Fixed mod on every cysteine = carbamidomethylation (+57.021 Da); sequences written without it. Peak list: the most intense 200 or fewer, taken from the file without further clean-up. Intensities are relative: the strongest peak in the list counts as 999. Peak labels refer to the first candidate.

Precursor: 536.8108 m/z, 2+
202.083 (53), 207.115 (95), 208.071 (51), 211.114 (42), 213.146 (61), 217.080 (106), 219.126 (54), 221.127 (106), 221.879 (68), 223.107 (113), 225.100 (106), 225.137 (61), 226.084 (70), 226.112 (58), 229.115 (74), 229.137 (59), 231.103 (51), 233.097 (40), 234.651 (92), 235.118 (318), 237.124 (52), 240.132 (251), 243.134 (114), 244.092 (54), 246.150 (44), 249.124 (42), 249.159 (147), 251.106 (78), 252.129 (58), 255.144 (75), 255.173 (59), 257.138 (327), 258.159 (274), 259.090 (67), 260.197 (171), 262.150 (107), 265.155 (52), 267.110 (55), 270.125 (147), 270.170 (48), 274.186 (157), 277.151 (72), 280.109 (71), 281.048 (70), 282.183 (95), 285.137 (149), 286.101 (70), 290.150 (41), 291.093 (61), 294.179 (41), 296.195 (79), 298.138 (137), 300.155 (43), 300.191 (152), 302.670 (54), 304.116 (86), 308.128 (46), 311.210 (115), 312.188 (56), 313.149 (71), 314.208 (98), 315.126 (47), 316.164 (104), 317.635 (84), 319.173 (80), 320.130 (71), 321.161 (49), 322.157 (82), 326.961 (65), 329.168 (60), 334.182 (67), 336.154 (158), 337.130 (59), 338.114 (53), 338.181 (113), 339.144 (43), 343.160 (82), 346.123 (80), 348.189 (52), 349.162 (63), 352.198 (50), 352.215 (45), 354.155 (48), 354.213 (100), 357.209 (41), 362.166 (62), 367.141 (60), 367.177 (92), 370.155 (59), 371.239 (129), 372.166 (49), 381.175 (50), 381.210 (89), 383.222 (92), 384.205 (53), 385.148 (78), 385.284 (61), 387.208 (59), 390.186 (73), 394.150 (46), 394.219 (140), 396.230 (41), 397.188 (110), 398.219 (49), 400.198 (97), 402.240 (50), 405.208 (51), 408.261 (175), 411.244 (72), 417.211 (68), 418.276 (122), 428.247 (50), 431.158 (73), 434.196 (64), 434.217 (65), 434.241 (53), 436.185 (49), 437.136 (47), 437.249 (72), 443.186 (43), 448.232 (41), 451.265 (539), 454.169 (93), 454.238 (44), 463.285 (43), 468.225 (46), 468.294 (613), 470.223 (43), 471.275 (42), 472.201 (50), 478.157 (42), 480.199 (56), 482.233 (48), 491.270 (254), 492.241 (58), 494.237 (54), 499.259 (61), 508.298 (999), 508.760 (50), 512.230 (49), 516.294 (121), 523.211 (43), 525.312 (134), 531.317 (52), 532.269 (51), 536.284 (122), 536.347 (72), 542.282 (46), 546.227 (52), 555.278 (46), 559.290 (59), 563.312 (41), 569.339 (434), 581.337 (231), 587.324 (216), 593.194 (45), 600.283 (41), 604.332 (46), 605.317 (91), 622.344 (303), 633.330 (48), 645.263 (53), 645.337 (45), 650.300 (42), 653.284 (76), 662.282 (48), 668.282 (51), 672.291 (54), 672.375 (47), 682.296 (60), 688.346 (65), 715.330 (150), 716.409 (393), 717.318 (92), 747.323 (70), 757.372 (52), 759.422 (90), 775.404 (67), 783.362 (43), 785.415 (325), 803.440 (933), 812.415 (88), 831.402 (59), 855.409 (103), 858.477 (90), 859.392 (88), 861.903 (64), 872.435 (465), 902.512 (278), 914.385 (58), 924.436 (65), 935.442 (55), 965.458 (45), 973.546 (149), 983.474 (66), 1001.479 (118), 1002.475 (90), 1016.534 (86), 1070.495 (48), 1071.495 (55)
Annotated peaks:
mz,ion
274.19,y2
371.24,y3
468.29,y4
569.34,y5
716.41,y6
803.44,y7
902.51,y8
973.55,y9
357.21,b4
354.21,y3-NH3
451.27,y4-NH3
587.32,b6-H2O
294.18,PPV internal
336.15,SFT internal
Proposed sequence: VAVSFTPPVR, 99%
Modified residues: none; Molecular formula: C50H81N13O13; Calculated mass: 1071.6077 Da; Precursor mass error: -0.6 ppm; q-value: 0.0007; Precursor neutral mass: 1071.607 Da; Order not fixed by the main ion series: V9-R10

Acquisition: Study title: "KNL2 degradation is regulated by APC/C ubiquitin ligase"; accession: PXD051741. The sample derives from Arabidopsis thaliana. Conditions of this sample: extract: IgG bead affinity purification, in-gel tryptic digest. The enzyme used for digestion was trypsin. Acquired on maXis.